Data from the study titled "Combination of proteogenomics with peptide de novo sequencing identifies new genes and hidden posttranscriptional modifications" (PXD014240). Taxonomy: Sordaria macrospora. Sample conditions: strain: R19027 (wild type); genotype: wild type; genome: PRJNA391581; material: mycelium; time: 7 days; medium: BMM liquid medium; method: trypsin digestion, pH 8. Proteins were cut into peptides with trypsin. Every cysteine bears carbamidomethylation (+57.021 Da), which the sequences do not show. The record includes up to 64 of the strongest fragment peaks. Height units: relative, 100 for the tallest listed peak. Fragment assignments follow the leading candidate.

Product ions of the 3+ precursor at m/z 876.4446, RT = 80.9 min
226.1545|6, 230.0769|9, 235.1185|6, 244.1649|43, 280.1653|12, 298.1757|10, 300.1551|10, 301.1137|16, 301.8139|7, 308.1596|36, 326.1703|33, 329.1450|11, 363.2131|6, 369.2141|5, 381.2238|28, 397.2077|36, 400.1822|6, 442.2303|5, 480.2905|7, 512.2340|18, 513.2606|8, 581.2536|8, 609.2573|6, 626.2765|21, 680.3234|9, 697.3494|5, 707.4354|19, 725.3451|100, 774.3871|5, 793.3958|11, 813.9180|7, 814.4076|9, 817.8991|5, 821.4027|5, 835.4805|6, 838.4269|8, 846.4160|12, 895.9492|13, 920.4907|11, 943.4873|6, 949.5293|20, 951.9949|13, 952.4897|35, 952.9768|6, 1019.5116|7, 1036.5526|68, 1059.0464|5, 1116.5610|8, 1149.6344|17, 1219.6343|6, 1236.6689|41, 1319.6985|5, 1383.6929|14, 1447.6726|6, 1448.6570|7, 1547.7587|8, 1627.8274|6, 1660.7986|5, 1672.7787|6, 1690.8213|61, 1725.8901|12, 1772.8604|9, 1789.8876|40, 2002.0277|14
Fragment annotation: 226.1545 y2-H2O; 230.0769 int(DN); 235.1185 int(HP); 244.1649 y2; 298.1757 a3; 300.1551 int(IAD); 301.1137 int(ADN); 308.1596 b3-H2O; 326.1703 b3; 329.1450 int(DNV); 363.2131 y3-H2O; 369.2141 a4; 381.2238 y3; 397.2077 b4; 400.1822 int(ADNV); 442.2303 int(DNVL); 480.2905 y4; 512.2340 b5; 626.2765 b6; 697.3494 a7; 725.3451 b7; 821.4027 b8-NH3; 835.4805 y8; 838.4269 b8; 951.9949 y18^2; 1036.5526 y10; 1149.6344 y11; 1219.6343 y12-NH3; 1236.6689 y12; 1319.6985 y13-CH4SO; 1383.6929 y13; 1660.7986 b16-H2O; 1690.8213 y16; 1725.8901 y17-CH4SO; 1772.8604 y17-NH3; 1789.8876 y17; 2002.0277 y19
Best match: [-17.0265]-QTIADNVLVGSYM[+15.9949]SLSNQGGLVHPK
Confidence: confident, 99%
Molecular formula: C114H183N31O38S
Calculated monoisotopic mass: 2626.3061 Da
Intensity explained: 74%
Cleavages seen: 15 of 24
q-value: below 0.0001
Taxon: Sordaria macrospora
Observed mass: 2626.312 Da
Residues the ladder does not order: Q1-I3, G10-Y12, S16-N17, Q18-L21, P24-K25